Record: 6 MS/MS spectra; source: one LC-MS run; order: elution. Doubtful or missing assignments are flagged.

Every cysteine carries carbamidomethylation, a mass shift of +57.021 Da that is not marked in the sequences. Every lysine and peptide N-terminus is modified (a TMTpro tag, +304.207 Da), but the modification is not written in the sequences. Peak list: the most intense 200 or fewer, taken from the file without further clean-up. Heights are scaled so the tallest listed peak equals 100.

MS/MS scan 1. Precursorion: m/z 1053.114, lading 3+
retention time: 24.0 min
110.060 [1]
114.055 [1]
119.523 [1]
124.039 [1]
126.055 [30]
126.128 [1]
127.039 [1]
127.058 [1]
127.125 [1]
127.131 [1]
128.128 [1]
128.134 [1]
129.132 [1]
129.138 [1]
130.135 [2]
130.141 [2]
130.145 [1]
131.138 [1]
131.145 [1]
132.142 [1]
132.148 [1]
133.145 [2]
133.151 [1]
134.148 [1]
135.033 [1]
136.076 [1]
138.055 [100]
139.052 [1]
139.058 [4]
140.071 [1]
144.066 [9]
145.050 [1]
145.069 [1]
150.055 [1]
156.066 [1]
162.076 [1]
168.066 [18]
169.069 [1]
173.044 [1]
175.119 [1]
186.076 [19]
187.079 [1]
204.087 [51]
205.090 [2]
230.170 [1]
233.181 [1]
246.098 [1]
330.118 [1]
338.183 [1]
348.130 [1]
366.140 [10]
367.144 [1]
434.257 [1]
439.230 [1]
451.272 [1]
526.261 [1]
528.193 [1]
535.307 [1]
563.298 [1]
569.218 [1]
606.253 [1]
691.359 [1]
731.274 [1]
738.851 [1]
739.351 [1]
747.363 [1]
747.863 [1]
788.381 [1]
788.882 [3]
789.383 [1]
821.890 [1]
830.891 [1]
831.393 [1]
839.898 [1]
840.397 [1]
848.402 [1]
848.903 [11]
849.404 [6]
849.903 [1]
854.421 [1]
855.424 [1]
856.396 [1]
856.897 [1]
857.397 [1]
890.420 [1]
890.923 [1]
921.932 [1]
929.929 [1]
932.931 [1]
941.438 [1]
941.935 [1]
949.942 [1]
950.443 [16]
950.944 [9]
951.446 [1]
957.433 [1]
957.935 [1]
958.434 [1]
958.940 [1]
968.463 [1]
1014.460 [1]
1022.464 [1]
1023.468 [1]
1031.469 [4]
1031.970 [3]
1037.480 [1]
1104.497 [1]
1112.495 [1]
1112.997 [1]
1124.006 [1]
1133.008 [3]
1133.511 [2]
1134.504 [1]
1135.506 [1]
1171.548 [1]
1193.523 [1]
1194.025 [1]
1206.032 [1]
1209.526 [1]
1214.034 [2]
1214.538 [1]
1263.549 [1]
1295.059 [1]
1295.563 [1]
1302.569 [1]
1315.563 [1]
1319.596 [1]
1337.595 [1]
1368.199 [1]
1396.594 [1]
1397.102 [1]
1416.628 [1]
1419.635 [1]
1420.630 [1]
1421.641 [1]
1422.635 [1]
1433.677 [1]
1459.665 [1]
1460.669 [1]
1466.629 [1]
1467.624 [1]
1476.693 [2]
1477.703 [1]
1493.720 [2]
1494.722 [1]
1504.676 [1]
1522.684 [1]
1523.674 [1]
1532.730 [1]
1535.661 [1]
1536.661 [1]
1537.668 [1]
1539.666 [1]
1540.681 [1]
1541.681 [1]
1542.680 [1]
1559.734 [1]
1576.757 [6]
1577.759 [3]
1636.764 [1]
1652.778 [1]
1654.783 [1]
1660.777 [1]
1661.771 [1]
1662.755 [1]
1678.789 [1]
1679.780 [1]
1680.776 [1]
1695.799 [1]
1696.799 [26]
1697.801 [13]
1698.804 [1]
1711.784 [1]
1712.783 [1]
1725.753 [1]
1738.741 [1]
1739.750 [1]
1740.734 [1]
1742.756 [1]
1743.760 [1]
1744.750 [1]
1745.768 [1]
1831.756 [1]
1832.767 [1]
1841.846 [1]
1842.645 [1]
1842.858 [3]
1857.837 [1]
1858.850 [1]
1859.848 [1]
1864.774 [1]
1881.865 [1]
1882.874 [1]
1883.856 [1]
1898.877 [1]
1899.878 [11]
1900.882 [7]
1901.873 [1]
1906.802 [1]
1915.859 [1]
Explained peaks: none made
Match: unassigned
Observed mass: 3156.320 Da

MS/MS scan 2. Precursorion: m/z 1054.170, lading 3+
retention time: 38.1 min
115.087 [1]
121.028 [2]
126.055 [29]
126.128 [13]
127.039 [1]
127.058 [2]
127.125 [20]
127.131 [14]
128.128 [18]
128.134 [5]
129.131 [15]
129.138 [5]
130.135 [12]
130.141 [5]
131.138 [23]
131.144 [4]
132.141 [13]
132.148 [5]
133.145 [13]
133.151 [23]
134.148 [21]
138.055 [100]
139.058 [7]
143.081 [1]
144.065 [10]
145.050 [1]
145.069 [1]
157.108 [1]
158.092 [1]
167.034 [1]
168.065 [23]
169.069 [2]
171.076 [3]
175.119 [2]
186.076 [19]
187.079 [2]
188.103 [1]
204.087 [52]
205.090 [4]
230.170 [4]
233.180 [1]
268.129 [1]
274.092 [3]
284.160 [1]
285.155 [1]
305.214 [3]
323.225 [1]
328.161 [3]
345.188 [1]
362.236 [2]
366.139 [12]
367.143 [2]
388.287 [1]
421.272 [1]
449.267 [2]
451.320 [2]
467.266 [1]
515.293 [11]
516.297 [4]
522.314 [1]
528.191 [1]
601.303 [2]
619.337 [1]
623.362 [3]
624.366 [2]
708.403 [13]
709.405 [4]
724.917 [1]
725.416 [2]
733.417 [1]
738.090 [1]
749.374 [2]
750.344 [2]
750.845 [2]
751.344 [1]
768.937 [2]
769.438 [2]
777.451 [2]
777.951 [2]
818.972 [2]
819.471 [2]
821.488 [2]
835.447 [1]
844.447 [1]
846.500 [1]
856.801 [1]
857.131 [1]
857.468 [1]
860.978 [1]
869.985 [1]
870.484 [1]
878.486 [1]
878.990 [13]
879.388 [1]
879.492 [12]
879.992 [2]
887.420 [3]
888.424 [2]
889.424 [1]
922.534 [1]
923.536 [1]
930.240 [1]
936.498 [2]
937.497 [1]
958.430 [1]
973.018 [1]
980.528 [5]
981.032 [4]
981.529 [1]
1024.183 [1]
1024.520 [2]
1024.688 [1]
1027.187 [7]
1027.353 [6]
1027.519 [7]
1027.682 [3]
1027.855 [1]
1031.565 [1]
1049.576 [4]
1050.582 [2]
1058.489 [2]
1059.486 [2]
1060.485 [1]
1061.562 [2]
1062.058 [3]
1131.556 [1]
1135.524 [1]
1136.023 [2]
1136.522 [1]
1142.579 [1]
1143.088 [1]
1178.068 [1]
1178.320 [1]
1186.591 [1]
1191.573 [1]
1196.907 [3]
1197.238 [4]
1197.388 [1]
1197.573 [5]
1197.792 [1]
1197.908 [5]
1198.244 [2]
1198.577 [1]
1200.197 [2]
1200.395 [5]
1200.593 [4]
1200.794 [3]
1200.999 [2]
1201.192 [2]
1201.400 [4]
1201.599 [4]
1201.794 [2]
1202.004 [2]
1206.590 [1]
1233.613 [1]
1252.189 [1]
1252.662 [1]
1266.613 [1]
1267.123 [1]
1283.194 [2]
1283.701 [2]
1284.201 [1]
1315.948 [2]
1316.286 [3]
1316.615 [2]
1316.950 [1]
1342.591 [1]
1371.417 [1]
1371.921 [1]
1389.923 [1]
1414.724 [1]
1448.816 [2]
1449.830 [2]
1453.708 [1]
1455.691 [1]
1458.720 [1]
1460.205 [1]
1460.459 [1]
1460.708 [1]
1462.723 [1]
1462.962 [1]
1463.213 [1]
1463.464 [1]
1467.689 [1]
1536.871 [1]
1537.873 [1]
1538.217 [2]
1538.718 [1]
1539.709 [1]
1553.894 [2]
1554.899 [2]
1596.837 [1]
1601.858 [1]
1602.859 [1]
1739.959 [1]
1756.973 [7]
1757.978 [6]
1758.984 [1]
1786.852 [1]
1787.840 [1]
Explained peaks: 138.055 (oxonium HexNAc fragment); 204.087 (oxonium HexNAc); 168.065 (oxonium HexNAc-2H2O); 131.138 (reporter); 133.151 (reporter); 134.148 (reporter); 127.125 (reporter); 186.076 (oxonium HexNAc-H2O); 128.128 (reporter); 129.131 (reporter); 127.131 (reporter); 126.128 (reporter); 132.141 (reporter); 708.403 (y3); 133.145 (reporter); 878.990 (Y1++); 879.492 (Y1++ M+1); 130.135 (reporter); 366.139 (oxonium HexHexNAc); 515.293 (b3-H2O); 144.065 (oxonium HexNAc fragment); 139.058 (oxonium HexNAc fragment M+1); 1756.973 (Y1); 1757.978 (Y1 M+1); 128.134 (reporter); 129.138 (reporter); 130.141 (reporter); 132.148 (reporter); 980.528 (Y2++); 516.297 (b3-H2O M+1); 205.090 (oxonium HexNAc M+1); 131.144 (reporter); 709.405 (y3 M+1); 981.032 (Y2++ M+1); 305.214 (tag ion); 1062.058 (Y3++ M+1); 879.992 (Y1++ M+2); 777.451 (Y0++); 1553.894 (Y0); 777.951 (Y0++ M+1); 1061.562 (Y3++); 451.320 (y1); 821.488 (y4); 362.236 (b1); 169.069 (oxonium HexNAc-2H2O M+1); 367.143 (oxonium HexHexNAc M+1); 1554.899 (Y0 M+1); 187.079 (oxonium HexNAc-H2O M+1); 922.534 (y5); 1142.579 (Y4++); 1143.088 (Y4++ M+1); 981.529 (Y2++ M+2); 1758.984 (Y1 M+2); 145.069 (oxonium HexNAc fragment M+1); 923.536 (y5 M+1)
Match: GGNVTLPCK carrying about 1607 Da of N-glycan of unsettled composition
Confidence: probable
Observed mass: 3159.488 Da

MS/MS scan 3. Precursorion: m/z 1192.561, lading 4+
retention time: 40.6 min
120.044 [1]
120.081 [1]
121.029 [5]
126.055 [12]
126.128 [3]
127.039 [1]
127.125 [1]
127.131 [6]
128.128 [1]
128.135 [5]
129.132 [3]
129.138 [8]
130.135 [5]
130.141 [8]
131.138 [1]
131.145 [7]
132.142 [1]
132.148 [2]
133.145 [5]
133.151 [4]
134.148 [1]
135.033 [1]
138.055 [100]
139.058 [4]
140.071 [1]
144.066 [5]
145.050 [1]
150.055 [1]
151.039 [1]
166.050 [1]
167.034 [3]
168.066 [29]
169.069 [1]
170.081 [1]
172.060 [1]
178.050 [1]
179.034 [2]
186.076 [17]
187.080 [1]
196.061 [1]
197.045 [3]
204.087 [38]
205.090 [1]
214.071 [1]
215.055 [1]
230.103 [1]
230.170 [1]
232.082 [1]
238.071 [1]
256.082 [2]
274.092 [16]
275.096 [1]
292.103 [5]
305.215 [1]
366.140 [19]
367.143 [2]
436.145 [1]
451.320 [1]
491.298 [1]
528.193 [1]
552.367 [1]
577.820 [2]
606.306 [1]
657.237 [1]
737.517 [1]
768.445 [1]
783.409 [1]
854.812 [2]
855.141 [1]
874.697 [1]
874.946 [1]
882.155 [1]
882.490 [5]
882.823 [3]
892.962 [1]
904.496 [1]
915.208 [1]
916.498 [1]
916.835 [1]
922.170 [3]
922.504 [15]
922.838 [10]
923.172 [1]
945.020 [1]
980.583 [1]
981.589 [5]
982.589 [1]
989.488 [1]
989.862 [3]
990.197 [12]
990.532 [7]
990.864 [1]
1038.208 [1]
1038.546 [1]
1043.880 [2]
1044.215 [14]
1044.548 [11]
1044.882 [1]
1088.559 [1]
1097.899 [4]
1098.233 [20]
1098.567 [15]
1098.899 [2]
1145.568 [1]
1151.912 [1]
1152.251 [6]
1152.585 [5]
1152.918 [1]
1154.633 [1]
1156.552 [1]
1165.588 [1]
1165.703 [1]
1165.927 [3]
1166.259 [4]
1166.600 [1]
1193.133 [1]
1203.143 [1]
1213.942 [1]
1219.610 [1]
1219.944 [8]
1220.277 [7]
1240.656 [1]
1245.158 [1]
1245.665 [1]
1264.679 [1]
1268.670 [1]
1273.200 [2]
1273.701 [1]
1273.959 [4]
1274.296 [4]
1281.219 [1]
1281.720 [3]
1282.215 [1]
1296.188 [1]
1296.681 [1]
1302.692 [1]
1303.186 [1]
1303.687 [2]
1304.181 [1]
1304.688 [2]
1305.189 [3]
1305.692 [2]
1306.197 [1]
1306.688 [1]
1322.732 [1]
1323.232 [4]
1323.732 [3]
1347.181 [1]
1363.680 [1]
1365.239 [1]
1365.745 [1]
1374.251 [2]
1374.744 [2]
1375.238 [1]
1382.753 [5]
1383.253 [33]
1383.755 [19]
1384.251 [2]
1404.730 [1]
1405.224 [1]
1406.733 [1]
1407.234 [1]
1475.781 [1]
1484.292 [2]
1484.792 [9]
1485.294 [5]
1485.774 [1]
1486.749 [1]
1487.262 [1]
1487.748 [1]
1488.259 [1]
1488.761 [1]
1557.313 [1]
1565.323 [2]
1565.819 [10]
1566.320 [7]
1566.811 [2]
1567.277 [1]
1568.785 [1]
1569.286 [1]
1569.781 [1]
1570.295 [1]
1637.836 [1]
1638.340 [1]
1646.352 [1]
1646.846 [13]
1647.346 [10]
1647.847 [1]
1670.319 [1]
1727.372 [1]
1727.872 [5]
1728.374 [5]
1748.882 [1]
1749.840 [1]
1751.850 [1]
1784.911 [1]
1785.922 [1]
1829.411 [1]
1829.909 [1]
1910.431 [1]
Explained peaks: none made
Match: unassigned
Observed mass: 4766.215 Da

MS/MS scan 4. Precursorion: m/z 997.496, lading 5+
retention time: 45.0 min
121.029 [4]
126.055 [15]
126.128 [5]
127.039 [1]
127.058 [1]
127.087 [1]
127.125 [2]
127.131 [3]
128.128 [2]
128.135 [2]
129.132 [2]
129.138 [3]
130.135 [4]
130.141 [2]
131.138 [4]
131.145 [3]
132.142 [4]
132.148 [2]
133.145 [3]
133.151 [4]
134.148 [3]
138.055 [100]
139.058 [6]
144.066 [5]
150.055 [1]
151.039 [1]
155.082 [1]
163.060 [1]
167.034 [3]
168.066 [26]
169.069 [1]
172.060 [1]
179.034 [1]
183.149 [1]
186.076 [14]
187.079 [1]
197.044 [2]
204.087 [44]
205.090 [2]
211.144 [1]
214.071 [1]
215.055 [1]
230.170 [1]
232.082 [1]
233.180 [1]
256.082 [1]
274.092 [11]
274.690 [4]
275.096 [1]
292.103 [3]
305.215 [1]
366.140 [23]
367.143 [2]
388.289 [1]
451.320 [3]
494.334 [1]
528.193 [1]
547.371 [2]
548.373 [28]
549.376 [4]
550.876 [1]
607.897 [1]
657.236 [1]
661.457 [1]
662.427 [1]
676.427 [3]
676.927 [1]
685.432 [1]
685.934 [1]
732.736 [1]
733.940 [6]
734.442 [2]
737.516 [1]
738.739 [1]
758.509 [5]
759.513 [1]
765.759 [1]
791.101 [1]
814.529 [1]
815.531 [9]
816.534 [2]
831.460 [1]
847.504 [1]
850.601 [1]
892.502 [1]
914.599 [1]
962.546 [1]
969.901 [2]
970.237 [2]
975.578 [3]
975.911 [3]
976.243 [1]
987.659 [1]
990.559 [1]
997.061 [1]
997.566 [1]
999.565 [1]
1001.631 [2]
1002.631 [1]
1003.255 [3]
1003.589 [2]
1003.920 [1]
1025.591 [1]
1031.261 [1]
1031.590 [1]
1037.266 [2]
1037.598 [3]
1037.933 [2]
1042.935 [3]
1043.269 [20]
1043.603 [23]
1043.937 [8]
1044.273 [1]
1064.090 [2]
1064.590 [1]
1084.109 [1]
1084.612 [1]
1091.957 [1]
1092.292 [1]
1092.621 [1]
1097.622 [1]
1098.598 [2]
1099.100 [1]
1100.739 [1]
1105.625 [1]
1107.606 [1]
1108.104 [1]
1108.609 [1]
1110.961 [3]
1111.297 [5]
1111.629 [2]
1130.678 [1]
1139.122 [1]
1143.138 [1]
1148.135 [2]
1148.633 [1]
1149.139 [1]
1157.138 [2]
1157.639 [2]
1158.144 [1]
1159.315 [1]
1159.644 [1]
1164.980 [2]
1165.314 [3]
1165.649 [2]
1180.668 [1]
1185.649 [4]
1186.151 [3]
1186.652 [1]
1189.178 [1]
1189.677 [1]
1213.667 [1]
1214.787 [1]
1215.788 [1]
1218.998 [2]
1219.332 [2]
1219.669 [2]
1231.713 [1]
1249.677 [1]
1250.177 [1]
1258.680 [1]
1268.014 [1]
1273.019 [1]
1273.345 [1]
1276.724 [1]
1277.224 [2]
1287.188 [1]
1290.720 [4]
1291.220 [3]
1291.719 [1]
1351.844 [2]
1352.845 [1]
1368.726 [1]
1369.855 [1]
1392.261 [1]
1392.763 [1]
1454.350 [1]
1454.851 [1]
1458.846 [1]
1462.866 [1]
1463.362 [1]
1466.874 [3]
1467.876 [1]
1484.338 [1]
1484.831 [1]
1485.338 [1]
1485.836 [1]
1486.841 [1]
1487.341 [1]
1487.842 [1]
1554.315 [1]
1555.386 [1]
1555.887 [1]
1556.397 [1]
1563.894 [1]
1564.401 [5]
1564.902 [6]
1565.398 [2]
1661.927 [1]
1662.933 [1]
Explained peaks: none made
Match: none found
Observed mass: 4982.444 Da

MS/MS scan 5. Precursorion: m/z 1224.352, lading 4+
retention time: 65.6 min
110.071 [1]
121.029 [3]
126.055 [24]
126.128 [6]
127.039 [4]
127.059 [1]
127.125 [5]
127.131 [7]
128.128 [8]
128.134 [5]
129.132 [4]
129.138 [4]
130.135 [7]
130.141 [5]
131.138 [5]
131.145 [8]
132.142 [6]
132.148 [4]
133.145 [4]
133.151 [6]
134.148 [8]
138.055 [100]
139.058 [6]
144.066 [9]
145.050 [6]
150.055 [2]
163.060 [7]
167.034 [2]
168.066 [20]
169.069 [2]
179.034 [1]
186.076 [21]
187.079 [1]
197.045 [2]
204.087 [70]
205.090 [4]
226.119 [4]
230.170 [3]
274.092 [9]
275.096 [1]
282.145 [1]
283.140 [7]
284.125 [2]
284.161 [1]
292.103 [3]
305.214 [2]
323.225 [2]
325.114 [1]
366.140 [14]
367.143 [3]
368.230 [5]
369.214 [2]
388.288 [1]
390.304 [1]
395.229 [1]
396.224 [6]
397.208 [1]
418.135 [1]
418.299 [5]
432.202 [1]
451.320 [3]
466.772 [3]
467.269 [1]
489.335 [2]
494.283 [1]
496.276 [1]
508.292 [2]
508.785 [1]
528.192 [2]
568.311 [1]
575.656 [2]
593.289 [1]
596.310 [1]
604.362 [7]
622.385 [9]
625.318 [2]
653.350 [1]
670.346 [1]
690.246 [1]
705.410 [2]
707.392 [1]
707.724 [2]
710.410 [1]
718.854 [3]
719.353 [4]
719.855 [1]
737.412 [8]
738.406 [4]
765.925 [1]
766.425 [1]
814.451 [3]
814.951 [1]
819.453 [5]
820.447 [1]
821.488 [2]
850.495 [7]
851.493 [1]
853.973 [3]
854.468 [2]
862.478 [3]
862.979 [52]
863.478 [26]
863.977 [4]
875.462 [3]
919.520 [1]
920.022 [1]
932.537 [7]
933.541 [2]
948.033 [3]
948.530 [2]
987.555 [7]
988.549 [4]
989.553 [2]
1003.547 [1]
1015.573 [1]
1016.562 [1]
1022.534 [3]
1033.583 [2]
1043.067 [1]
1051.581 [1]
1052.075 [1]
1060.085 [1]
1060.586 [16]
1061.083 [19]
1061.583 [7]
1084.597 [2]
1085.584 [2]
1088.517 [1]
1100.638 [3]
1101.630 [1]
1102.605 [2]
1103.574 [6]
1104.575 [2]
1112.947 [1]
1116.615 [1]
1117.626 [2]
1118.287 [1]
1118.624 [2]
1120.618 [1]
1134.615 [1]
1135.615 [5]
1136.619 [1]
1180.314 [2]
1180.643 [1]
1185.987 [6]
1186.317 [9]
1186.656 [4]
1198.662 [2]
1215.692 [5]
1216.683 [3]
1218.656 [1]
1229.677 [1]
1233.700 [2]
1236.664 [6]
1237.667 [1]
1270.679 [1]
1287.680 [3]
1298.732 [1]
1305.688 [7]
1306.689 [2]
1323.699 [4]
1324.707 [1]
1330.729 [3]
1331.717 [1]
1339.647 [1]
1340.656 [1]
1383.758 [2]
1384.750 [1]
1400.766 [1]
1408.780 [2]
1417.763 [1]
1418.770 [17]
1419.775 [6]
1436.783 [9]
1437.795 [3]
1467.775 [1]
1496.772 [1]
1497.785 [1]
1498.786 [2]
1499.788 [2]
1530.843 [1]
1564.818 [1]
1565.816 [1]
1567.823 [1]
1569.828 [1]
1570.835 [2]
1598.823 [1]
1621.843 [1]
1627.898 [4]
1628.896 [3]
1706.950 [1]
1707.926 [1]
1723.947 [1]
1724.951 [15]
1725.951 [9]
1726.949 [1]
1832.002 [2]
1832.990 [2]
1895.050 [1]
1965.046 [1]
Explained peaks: none made
Match: no confident match
Observed mass: 4893.379 Da

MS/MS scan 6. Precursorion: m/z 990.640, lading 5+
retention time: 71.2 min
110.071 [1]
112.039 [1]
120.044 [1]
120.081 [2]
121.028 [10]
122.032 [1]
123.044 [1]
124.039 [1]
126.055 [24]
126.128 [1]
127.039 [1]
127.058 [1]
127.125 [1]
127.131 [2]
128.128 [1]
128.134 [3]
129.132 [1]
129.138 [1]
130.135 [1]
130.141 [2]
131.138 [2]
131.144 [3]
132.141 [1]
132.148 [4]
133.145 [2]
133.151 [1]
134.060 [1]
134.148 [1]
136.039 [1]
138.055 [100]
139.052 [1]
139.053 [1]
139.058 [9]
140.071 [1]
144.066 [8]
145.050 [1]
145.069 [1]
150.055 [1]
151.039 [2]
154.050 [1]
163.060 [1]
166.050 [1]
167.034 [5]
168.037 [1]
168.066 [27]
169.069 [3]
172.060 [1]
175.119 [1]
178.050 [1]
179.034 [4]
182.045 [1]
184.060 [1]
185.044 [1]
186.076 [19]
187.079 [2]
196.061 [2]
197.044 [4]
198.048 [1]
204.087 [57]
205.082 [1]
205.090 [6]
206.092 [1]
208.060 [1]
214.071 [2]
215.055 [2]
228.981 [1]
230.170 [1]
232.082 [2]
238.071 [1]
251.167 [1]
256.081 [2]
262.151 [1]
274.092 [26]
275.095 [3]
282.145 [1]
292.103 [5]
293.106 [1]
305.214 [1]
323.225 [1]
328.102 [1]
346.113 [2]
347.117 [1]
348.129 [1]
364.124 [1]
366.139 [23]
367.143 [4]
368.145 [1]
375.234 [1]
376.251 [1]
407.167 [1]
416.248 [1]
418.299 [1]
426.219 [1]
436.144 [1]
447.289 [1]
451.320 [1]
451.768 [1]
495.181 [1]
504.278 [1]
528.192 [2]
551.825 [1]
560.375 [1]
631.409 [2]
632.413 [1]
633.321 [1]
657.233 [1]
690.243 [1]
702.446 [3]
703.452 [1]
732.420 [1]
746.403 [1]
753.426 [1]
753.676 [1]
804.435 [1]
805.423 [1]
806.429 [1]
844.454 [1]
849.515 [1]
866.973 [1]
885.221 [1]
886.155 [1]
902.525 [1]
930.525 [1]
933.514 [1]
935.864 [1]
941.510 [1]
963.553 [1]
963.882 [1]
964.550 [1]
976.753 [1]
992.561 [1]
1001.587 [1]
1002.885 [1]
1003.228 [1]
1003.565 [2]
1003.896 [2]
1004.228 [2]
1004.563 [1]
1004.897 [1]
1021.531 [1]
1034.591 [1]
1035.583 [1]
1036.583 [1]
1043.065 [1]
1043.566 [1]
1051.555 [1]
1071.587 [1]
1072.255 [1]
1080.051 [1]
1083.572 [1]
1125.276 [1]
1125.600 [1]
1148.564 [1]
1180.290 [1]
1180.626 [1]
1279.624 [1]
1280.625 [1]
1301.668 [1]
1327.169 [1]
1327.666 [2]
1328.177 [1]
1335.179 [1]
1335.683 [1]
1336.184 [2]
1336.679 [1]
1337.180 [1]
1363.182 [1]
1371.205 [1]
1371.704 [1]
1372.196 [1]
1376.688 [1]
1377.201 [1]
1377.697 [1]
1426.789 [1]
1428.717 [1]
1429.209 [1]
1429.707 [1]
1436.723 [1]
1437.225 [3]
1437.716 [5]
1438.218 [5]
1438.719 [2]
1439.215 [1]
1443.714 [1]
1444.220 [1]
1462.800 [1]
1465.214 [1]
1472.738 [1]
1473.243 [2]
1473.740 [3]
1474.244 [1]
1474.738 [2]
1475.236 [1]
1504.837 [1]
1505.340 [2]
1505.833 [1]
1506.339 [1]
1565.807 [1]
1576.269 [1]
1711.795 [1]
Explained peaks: none made
Match: no reliable match
Observed mass: 4948.164 Da

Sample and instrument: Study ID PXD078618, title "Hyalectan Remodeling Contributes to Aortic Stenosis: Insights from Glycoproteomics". The sample is from Homo sapiens. Glycoproteomic profiling of human aortic valve leaflets to study extracellular matrix and proteoglycan (hyalectan) remodeling in calcific aortic valve disease. Control valves from transplant donors were compared with noncalcified and calcified regions of diseased valves, multiplexed by TMTpro labelling with a pooled reference channel. Recorded for this sample: material: aortic valve leaflet; extract: guanidine HCl extract, glycopeptide enriched (HILIC-Z); multiplexed groups: control valve, noncalcified and calcified regions of diseased valve, pooled reference. For digestion, trypsin was used. MS2 spectra: HCD, acquired on Orbitrap Ascend.